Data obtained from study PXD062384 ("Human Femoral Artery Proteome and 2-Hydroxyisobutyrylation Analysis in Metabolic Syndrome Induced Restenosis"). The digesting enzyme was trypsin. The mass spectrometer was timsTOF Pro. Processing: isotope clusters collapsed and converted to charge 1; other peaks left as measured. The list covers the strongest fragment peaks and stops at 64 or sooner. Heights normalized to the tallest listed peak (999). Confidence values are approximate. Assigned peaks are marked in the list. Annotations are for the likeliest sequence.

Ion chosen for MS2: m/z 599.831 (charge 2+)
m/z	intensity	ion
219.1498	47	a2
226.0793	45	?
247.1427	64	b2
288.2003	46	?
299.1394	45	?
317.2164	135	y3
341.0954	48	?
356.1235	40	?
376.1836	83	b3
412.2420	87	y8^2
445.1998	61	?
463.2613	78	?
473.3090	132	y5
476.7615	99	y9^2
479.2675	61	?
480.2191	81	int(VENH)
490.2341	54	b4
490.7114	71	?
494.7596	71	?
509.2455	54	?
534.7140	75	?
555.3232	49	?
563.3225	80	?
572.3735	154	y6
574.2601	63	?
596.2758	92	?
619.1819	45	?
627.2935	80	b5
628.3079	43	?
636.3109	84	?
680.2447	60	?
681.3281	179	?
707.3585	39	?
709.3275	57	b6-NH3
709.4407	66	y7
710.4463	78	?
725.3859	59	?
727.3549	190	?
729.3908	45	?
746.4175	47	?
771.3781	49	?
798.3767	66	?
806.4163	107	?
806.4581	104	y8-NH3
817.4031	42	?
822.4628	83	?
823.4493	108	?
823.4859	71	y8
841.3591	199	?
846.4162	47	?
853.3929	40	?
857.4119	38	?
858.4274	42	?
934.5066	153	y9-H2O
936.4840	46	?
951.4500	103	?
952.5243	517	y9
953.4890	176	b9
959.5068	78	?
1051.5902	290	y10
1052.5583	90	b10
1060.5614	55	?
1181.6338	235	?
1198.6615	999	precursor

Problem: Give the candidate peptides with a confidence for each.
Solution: FVENHVGVAVK
Assignment confidence: near certain

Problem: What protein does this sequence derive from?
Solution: Adenylosuccinate synthetase isozyme 1 (ADSS1, Q8N142), residues 432 to 442.

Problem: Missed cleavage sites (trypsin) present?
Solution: The peptide contains none.